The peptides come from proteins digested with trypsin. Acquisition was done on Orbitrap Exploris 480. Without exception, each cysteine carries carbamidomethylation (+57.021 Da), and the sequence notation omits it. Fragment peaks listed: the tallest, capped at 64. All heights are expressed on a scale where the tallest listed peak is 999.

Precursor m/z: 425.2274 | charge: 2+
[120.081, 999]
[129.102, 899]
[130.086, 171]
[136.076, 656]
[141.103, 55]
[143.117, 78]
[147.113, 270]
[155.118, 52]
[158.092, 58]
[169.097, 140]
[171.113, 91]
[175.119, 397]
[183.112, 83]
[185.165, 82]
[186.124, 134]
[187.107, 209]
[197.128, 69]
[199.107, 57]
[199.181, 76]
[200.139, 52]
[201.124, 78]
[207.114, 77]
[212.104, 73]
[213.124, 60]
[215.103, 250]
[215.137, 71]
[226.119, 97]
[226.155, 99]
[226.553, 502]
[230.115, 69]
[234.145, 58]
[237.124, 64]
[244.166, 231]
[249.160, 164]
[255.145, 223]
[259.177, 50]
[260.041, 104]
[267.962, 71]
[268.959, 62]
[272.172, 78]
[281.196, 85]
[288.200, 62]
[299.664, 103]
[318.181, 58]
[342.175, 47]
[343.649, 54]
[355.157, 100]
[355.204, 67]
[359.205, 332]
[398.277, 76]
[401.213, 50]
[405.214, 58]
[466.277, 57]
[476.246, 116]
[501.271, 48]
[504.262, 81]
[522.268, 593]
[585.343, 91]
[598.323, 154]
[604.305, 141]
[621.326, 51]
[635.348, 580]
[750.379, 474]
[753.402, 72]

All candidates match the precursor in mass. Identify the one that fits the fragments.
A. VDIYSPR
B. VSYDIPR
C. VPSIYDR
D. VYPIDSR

Answer: A
The number of matched b and y ions is 8 for A, 4 for B, 3 for C and 2 for D.

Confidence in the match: very high
Fragment ions:
175.119: y1+ +R
272.172: y2+ +P
359.205: y3+ +S
522.268: y4+ +Y
635.348: y5+ +I
318.181: y5++
750.379: y6+ +D
215.103: b2+ +VD
158.092: y1-NH3+
255.145: y2-NH3+
342.175: y3-NH3+
504.262: y4-H2O+
187.107: a2+
136.076: imm Y